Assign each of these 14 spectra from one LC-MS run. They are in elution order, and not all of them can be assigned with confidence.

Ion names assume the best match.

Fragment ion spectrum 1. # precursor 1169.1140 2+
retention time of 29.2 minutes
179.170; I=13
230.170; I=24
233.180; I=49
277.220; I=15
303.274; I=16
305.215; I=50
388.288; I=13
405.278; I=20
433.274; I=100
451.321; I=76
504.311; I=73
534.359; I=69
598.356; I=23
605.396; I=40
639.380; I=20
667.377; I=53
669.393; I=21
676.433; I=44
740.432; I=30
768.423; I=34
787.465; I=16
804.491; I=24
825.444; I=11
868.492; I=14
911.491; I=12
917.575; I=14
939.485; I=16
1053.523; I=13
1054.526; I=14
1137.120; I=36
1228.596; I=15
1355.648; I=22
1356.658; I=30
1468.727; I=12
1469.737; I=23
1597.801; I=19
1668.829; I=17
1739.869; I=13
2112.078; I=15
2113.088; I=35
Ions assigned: {"y1 +K(tmtpro)": 451.321, "y2 +M(ox)": 598.356, "y3 +A": 669.393, "y4 +A": 740.432, "y5 +Q": 868.492, "b1 +(tmtpro)-Q": 433.274, "b2 +A": 504.311, "b3 +Y": 667.377, "b4 +T": 768.423, "b5 +G": 825.444, "b6 +N": 939.485, "b7 +N": 1053.523, "b10 +SSQ": 1355.648, "b11 +I": 1468.727, "y2-CH4SO": 534.359, "y3-CH4SO": 605.396, "y4-CH4SO": 676.433, "y5-CH4SO": 804.491, "y6-CH4SO": 917.575, "a1": 405.278, "a3": 639.380, "a6": 911.491, "intact tag": 305.215, "b7+i": 1054.526, "b10+i": 1356.658, "b11+i": 1469.737}
Possible sequences:
1. (tmtpro)-QAYTGNNSSQIQAAM(ox)K(tmtpro) as its M+1 isotope	85%
2. (tmtpro)-QAYTGNN(deam)SSQIQAAM(ox)K(tmtpro)	10%
A deamidated peptide is hard to tell from a heavier isotope of the unmodified one.

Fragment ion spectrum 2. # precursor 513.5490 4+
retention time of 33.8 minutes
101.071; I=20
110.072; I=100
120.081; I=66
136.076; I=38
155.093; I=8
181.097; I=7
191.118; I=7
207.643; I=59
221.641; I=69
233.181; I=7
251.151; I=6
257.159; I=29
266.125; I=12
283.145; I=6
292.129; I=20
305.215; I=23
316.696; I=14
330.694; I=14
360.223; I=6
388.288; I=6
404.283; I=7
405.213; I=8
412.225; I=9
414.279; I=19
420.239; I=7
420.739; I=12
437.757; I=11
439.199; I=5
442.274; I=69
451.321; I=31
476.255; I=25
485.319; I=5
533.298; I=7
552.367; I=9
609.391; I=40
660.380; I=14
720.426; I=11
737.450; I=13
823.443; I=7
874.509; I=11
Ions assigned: {"y1 +K(tmtpro)": 451.321, "y2 +T": 552.367, "y3 +G": 609.391, "y4 +Q": 737.450, "y5 +H": 874.509, "y5^2": 437.757, "b1 +(tmtpro)-H": 442.274, "b1^2": 221.641, "b2^2 +A": 257.159, "b3 +F": 660.380, "b3^2": 330.694, "b4 +Y": 823.443, "b4^2": 412.225, "b5^2 +Q": 476.255, "y4-NH3": 720.426, "y4-H2O^2": 360.223, "a1": 414.279, "a2": 485.319, "internal IH": 251.151, "internal HQ": 266.125, "internal YQ": 292.129, "internal YQL": 405.213, "internal FYQ": 439.199, "Imm-Q": 101.071, "Imm-H": 110.072, "Imm-F": 120.081, "Imm-Y": 136.076, "intact tag": 305.215}
Possible sequences:
1. (tmtpro)-HAFYQLIHQGTK(tmtpro)	99%

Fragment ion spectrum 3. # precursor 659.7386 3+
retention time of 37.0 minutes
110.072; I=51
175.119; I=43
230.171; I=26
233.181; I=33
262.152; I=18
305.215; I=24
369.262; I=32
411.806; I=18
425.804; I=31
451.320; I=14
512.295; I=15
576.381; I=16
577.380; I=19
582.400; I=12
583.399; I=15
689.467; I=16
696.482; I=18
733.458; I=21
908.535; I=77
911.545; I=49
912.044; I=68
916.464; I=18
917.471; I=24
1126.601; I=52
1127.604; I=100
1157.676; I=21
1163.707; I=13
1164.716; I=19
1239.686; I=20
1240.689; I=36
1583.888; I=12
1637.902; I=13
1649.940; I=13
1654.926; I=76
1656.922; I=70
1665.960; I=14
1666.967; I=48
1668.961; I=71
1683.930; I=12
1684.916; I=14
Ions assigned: {"y1 +R": 175.119, "y2 +S": 262.152, "y4 +HL": 512.295, "y7 +QEF": 916.464, "y9 +PI": 1126.601, "y10 +L": 1239.686, "b1^2 +(tmtpro)-K(tmtpro)": 369.262, "b2^2 +L": 425.804, "Imm-H": 110.072, "intact tag": 305.215, "y7+i": 917.471, "y9+i": 1127.604, "y10+i": 1240.689}
Possible sequences:
1. (tmtpro)-K(tmtpro)LPIQEFHLSR as its M+1 isotope	99%

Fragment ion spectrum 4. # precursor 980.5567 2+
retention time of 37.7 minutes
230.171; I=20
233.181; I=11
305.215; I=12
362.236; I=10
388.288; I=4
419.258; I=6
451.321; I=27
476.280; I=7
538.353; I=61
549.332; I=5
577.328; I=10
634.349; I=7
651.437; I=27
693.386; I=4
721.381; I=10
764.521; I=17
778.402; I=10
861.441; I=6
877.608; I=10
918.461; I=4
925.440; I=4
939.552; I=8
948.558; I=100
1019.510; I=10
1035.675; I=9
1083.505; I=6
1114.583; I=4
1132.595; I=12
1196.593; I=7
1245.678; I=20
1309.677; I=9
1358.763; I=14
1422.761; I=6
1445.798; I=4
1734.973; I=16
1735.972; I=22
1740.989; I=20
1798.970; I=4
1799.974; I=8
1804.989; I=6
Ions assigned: {"y1 +K(tmtpro)": 451.321, "y2 +S": 538.353, "y3 +I": 651.437, "y4 +L": 764.521, "y5 +L": 877.608, "y7 +GT": 1035.675, "b1 +(tmtpro)-G": 362.236, "b2 +G": 419.258, "b3 +G": 476.280, "b4 +T": 577.328, "b5 +G": 634.349, "b6 +S": 721.381, "b7 +G": 778.402, "b8 +M(ox)": 925.440, "b10 +GT": 1083.505, "b11 +L": 1196.593, "b12 +L": 1309.677, "b13 +I": 1422.761, "b8-CH4SO": 861.441, "b9-CH4SO": 918.461, "b10-CH4SO": 1019.510, "b11-CH4SO": 1132.595, "b12-CH4SO": 1245.678, "b13-CH4SO": 1358.763, "b14-CH4SO": 1445.798, "a4": 549.332, "a6": 693.386, "prec-CH4SO^2": 948.558, "intact tag": 305.215}
Possible sequences:
1. (tmtpro)-GGGTGSGM(ox)GTLLISK(tmtpro)	50%
2. (tmtpro)-GGGTGSGM(ox)GTLLLSK(tmtpro)	50%
These differ only by I and L, which have the same mass.

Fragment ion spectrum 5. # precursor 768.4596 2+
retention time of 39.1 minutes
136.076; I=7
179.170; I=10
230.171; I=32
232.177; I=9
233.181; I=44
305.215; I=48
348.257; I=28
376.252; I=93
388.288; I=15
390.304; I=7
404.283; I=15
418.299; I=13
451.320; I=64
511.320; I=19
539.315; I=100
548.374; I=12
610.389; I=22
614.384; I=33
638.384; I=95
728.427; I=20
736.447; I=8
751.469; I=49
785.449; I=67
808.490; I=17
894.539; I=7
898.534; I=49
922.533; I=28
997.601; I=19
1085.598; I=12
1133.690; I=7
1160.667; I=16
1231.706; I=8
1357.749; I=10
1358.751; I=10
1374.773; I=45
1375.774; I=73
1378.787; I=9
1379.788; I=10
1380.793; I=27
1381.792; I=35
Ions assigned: {"y1 +K(tmtpro)": 451.320, "y2 +Y": 614.384, "y3 +N": 728.427, "y4 +G": 785.449, "y5 +L": 898.534, "y6 +V": 997.601, "y7 +Y": 1160.667, "b1 +(tmtpro)-A": 376.252, "b2 +Y": 539.315, "b3 +V": 638.384, "b4 +L": 751.469, "b5 +G": 808.490, "b6 +N": 922.533, "b7 +Y": 1085.598, "a1": 348.257, "a2": 511.320, "a3": 610.389, "a6": 894.539, "Imm-Y": 136.076, "intact tag": 305.215}
Possible sequences:
1. (tmtpro)-AYVLGNYK(tmtpro)	99%

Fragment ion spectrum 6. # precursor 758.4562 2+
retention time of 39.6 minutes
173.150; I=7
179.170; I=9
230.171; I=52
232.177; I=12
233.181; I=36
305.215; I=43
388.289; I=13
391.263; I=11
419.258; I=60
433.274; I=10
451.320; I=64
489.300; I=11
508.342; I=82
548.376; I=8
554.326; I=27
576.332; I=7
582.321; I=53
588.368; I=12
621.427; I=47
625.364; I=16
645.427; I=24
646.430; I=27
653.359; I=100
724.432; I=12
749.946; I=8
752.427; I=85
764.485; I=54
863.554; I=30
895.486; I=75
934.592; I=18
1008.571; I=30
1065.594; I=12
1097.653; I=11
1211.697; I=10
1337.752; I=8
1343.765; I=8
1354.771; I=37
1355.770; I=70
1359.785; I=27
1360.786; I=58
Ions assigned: nothing assigned
Possible sequences: unknown

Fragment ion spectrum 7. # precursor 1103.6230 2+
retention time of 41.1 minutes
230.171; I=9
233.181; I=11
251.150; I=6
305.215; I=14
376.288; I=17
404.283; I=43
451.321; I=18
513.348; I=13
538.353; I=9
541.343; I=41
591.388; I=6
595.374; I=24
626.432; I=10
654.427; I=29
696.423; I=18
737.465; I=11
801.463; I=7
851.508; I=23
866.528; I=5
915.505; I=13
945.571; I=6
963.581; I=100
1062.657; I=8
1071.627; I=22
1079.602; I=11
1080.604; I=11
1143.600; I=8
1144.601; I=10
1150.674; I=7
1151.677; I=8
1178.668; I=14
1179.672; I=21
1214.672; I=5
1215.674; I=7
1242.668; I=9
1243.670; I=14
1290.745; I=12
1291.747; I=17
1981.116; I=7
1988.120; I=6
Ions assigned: {"y1 +K(tmtpro)": 451.321, "y2 +S": 538.353, "y3 +G": 595.374, "y4 +T": 696.423, "y6 +GL": 866.528, "y7 +P": 963.581, "y8 +V": 1062.657, "y10 +PM": 1290.745, "b1 +(tmtpro)-V": 404.283, "b2 +H": 541.343, "b3 +L": 654.427, "b4 +M(ox)": 801.463, "b5 +N": 915.505, "b7 +PM": 1143.600, "b8 +V": 1242.668, "y7-H2O": 945.571, "b4-CH4SO": 737.465, "b5-CH4SO": 851.508, "b7-CH4SO": 1079.602, "b8-CH4SO": 1178.668, "a1": 376.288, "a2": 513.348, "a3": 626.432, "a8": 1214.672, "internal HL": 251.150, "intact tag": 305.215, "b7-CH4SO+i": 1080.604, "b7+i": 1144.601, "b8-CH4SO+i": 1179.672, "a8+i": 1215.674, "b8+i": 1243.670, "y10+i": 1291.747}
Possible sequences:
1. (tmtpro)-VHLM(ox)NPMVPGLTGSK(tmtpro) as its M+1 isotope	99%

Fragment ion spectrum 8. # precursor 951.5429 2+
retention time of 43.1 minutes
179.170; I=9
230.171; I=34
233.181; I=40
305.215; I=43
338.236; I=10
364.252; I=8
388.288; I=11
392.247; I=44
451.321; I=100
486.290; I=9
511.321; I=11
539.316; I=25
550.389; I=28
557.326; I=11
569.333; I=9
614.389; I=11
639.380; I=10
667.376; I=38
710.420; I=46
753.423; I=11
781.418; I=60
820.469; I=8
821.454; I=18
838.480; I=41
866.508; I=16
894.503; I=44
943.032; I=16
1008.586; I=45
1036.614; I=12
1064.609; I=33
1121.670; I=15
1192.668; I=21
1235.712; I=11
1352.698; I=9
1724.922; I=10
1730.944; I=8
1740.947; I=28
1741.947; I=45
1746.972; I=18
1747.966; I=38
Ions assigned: {"y1 +K(tmtpro)": 451.321, "y2 +V": 550.389, "y3 +C(cam)": 710.420, "y4 +Q": 838.480, "y6 +GI": 1008.586, "y7 +L": 1121.670, "y8 +N": 1235.712, "b1 +(tmtpro)-S": 392.247, "b2 +F": 539.316, "b3 +Q": 667.376, "b4 +N": 781.418, "b5 +L": 894.503, "b7 +GI": 1064.609, "b8 +Q": 1192.668, "b9 +C(cam)": 1352.698, "y4-H2O": 820.469, "y4-NH3": 821.454, "a1": 364.252, "a2": 511.321, "a3": 639.380, "a4": 753.423, "a5": 866.508, "a7": 1036.614, "prec-NH3^2": 943.032, "intact tag": 305.215}
Possible sequences:
1. (tmtpro)-SFQNLGIQC(cam)VK(tmtpro)	99%

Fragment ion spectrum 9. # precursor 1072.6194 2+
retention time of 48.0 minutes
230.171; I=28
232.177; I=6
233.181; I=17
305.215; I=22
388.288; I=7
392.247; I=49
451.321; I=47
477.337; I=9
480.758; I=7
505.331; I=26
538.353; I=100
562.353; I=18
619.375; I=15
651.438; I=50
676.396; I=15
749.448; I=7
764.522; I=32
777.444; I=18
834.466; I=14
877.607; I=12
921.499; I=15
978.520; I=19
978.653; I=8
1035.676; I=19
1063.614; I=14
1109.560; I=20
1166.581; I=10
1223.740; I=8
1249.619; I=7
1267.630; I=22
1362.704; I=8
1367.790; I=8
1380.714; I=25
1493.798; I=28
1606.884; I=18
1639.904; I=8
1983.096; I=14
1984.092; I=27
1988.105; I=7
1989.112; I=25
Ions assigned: {"y1 +K(tmtpro)": 451.321, "y2 +S": 538.353, "y3 +I": 651.438, "y4 +L": 764.522, "y5 +L": 877.607, "y6 +T": 978.653, "y7 +G": 1035.676, "y9 +GM": 1223.740, "y11 +GS": 1367.790, "y15": 1639.904, "b1 +(tmtpro)-S": 392.247, "b2 +L": 505.331, "b3 +G": 562.353, "b4 +G": 619.375, "b5 +G": 676.396, "b6 +T": 777.444, "b7 +G": 834.466, "b8 +S": 921.499, "b9 +G": 978.520, "b10 +M": 1109.560, "b11 +G": 1166.581, "b12 +T": 1267.630, "b13 +L": 1380.714, "b14 +L": 1493.798, "b15 +I": 1606.884, "b12-H2O": 1249.619, "b13-H2O": 1362.704, "a2": 477.337, "a6": 749.448, "prec-H2O^2": 1063.614, "intact tag": 305.215}
Possible sequences:
1. (tmtpro)-SLGGGTGSGMGTLLISK(tmtpro)	50%
2. (tmtpro)-SLGGGTGSGMGTLLLSK(tmtpro)	50%
These differ only by I and L, which have the same mass.

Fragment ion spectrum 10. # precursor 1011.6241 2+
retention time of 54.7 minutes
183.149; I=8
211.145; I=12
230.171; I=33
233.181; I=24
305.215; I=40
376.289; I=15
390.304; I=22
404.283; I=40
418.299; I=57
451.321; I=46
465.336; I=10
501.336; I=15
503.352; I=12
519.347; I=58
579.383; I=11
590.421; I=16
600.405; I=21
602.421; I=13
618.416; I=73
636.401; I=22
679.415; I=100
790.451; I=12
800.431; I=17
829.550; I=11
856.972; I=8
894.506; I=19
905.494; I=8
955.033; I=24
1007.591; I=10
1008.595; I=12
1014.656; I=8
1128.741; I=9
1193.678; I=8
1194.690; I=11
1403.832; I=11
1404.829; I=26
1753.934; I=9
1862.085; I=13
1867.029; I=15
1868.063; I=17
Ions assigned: {"y1 +K(tmtpro)": 451.321, "y3 +PM": 679.415, "y5 +SQ": 894.506, "y6 +I": 1007.591, "y10": 1403.832, "b1 +(tmtpro)-I": 418.299, "b2 +T": 519.347, "b3 +V": 618.416, "b7": 1014.656, "y4-NH3": 790.451, "b2-H2O": 501.336, "b3-H2O": 600.405, "a1": 390.304, "a3": 590.421, "internal PL-CO": 183.149, "internal PL": 211.145, "intact tag": 305.215, "y6+i": 1008.595, "y10+i": 1404.829}
Possible sequences:
1. (tmtpro)-ITVPLSVISQPMK(tmtpro) as its M+1 isotope	99%

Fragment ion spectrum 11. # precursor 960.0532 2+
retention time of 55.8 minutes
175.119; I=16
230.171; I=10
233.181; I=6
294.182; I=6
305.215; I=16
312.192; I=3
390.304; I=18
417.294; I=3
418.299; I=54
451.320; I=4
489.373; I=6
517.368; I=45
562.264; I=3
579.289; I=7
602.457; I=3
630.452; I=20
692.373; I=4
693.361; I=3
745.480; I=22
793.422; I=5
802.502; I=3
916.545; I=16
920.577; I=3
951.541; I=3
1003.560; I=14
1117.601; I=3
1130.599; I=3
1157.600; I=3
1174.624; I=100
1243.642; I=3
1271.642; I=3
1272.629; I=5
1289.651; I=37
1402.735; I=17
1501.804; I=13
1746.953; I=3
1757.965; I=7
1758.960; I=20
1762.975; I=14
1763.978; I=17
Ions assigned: {"y1 +R": 175.119, "y4 +FQE": 579.289, "y5 +I": 692.373, "y6 +T": 793.422, "y8 +PI": 1003.560, "y9 +N": 1117.601, "y10 +G": 1174.624, "y11 +N(deam)": 1289.651, "y12 +I": 1402.735, "y13 +V": 1501.804, "b1 +(tmtpro)-L": 418.299, "b2 +V": 517.368, "b3 +I": 630.452, "b4 +N(deam)": 745.480, "b5 +G": 802.502, "b6 +N": 916.545, "y4-NH3": 562.264, "y10-NH3": 1157.600, "y11-H2O": 1271.642, "y11-NH3": 1272.629, "y12-NH3^2": 693.361, "a1": 390.304, "a2": 489.373, "a3": 602.457, "prec-NH3^2": 951.541, "internal PIT-H2O": 294.182, "internal PIT": 312.192, "intact tag": 305.215}
Possible sequences:
1. (tmtpro)-LVIN(deam)GNPITIFQER	99%

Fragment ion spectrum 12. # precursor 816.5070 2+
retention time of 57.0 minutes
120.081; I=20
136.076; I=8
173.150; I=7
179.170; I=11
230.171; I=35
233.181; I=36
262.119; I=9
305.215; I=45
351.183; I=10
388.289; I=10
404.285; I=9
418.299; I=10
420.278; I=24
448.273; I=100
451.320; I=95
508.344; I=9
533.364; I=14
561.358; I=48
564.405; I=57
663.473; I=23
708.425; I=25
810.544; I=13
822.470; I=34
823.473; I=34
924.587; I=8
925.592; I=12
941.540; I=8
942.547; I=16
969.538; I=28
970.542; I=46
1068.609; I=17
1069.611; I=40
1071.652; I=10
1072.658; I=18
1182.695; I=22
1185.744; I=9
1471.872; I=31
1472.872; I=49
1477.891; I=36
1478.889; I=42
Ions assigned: {"y1 +K(tmtpro)": 451.320, "y2 +L": 564.405, "y3 +V": 663.473, "y4 +F": 810.544, "y5 +N": 924.587, "y6 +F": 1071.652, "b1 +(tmtpro)-E(me)": 448.273, "b2 +I": 561.358, "b3 +F": 708.425, "b4 +N": 822.470, "b5 +F": 969.538, "b6 +V": 1068.609, "a1": 420.278, "a2": 533.364, "a5": 941.540, "internal FN": 262.119, "Imm-F": 120.081, "intact tag": 305.215, "b4+i": 823.473}
Possible sequences:
1. (tmtpro)-E(me)IFNFVLK(tmtpro)	90%

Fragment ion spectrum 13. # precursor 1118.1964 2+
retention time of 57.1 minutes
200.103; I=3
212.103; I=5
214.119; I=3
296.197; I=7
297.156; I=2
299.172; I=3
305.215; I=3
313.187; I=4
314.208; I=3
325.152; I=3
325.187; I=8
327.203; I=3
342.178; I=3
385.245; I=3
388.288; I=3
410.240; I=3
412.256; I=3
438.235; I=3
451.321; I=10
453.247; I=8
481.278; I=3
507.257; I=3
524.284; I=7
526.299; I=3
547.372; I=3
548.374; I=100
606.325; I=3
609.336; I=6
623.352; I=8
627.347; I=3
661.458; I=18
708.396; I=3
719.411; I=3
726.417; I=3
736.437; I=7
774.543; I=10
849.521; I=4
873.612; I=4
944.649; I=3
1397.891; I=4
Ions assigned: {"y1 +K(tmtpro)": 451.321, "y2 +P": 548.374, "y3 +L": 661.458, "y4 +L": 774.543, "y5 +V": 873.612, "y6 +A": 944.649, "b3 +VTI": 314.208, "b4 +A": 385.245, "b7 +QGG": 627.347, "b8 +V": 726.417, "b3-H2O": 296.197, "b7-H2O": 609.336, "internal AQ": 200.103, "internal PN": 212.103, "internal GGV": 214.119, "internal QAV": 299.172, "internal IAQ": 313.187, "internal LPN": 325.187, "internal GGVL": 327.203, "internal QGGV": 342.178, "internal IQAV": 412.256, "internal PNIQ": 453.247, "internal PNIQA": 524.284, "internal PNIQAV": 623.352, "intact tag": 305.215}
Possible sequences:
1. VTIAQGGVLPNIQAVLLPK(tmtpro)	99%

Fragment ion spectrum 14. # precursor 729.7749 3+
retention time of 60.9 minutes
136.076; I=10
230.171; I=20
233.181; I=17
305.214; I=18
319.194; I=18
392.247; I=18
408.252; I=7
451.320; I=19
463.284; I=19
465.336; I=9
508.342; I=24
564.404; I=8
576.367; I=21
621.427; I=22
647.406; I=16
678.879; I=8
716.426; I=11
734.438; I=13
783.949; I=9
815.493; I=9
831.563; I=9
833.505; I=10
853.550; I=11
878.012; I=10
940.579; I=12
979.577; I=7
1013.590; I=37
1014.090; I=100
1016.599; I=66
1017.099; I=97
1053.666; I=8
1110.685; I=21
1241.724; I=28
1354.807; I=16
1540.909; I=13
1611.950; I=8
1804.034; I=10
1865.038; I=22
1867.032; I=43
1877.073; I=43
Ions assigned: {"y1 +K(tmtpro)": 451.320, "y2 +G": 508.342, "y3 +L": 621.427, "b1 +(tmtpro)-S": 392.247, "b2 +A": 463.284, "b3 +L": 576.367, "b4 +A": 647.406, "b5 +S": 734.438, "b6 +V": 833.505, "b5-H2O": 716.426, "b6-H2O": 815.493, "intact tag": 305.214}
Possible sequences:
1. (tmtpro)-SALASVIM(ox)GLSTILGK(tmtpro) as its M+2 isotope	90%

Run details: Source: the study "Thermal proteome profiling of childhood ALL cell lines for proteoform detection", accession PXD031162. Derived from Homo sapiens. Cells heated 3 min at 8 temperatures (41–63 °C), freeze-thaw lysis, soluble fraction digested with Lys-C/trypsin, TMTpro 16-plex labeled (two cell lines per set), HiRIEF fractionation (pI 3-10), nanoLC C18 on Q Exactive HF, DDA top5 HCD. Experimental condition: material: cells; health: childhood B cell precursor acute lymphoblastic leukemia; extract: soluble protein after heat treatment; fraction: 56. Proteins were subjected to digestion with trypsin. Instrument: Q Exactive HF; fragmentation: HCD.